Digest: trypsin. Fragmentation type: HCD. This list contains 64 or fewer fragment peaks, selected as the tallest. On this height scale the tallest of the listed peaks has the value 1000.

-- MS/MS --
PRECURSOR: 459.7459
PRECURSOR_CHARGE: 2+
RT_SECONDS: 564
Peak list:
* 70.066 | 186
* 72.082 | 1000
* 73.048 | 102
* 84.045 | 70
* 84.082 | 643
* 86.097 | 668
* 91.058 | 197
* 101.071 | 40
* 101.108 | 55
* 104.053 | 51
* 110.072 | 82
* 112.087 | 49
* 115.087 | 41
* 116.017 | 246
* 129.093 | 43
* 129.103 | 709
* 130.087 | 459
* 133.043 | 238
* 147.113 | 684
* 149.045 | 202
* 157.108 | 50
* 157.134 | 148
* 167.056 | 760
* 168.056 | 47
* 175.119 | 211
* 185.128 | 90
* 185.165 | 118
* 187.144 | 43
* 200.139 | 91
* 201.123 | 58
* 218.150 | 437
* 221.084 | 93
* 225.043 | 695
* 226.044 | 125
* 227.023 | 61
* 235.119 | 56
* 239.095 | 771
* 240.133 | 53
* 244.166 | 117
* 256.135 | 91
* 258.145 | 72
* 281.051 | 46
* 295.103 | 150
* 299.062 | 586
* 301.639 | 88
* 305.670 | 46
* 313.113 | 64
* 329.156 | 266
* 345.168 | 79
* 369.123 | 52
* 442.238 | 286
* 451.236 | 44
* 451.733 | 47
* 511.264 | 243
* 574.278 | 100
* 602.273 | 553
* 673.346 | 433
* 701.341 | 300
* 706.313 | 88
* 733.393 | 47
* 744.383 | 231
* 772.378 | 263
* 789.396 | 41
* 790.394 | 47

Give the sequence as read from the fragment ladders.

At charge 2+, a precursor m/z of 459.7459 gives a neutral mass of 917.477 Da.

b ladder (N-terminus first), start = proton (1.007):
b ion 329.156: +328.149 = a gap, not read here
b ion 442.238: +113.082 = L/I
b ion 602.273: +160.035 = C(+57.02)
b ion 701.341: +99.068 = V
b ion 772.378: +71.037 = A
Delta (MH+ - H2O - last b): 128.10 = K

Sequence with mass gaps: [gap 328.149]LC[Carbamidomethyl]VAK. L = Leu or Ile.

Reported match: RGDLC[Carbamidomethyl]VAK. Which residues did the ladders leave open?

328.149 Da is RGD, whose residues add up to 328.150.
The peptide's calculated mass is 917.475 Da.

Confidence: 99%
Explained peaks: 72.08 [immonium V], 84.08 [immonium K-NH3], 86.10 [immonium L/I], 101.11 [immonium K], 112.09 [immonium R-NH3], 129.10 [y1-H2O], 130.09 [y1-NH3], 133.04 [immonium C(cam)], 147.11 [y1], 200.14 [y2-H2O], 201.12 [y2-NH3], 218.15 [y2], 301.64 [b5^2+], 329.16 [b3], 442.24 [b4], 451.24 [prec-NH3^2+], 451.73 [prec-NH3^2+ isotope], 574.28 [a5], 602.27 [b5], 673.35 [a6], 701.34 [b6], 744.38 [a7], 772.38 [b7]